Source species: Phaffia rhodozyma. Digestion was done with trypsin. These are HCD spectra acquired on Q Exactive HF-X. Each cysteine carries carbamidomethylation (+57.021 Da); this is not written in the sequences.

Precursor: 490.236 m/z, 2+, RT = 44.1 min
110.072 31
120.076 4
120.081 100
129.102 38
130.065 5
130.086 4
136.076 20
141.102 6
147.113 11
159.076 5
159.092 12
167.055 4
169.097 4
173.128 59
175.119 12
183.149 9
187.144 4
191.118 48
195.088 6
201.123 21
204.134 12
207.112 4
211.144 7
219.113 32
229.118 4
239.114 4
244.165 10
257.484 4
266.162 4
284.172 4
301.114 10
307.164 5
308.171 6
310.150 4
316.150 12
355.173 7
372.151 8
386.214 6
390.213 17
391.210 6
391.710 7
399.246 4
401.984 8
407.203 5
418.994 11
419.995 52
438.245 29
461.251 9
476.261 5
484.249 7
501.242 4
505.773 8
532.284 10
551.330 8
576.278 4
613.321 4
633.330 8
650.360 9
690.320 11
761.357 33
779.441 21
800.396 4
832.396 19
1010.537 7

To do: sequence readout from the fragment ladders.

Since the precursor at m/z 490.236 has charge 2+, its neutral mass is 978.457 Da.

Start at 19.018 (water plus a proton) and follow the y series from the C-terminus:
y1 147.113: +128.095 = K
y2 204.134: +57.021 = G
y3 390.213: +186.079 = W
y4 461.251: +71.038 = A
y5 576.278: +115.027 = D
y6 690.320: +114.042 = N
y7 761.357: +71.037 = A
y8 832.396: +71.039 = A
The gap from the last y ion to the whole peptide (MH+) is 147.07, which corresponds to F

For the matched peptide, FAANDAWGK, the calculated mass is 978.456 Da.

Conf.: firm, 99%
Peaks accounted for:
- 120.081: imm F
- 191.118: a2
- 129.102: y1-H2O
- 761.357: y7
- 219.113: b2
- 832.396: y8
- 390.213: y3
- 159.092: imm W
- 204.134: y2
- 690.320: y6
- 147.113: y1
- 301.114: internal AND
- 461.251: y4
- 372.151: internal AAND
- 130.086: y1-NH3
- 576.278: y5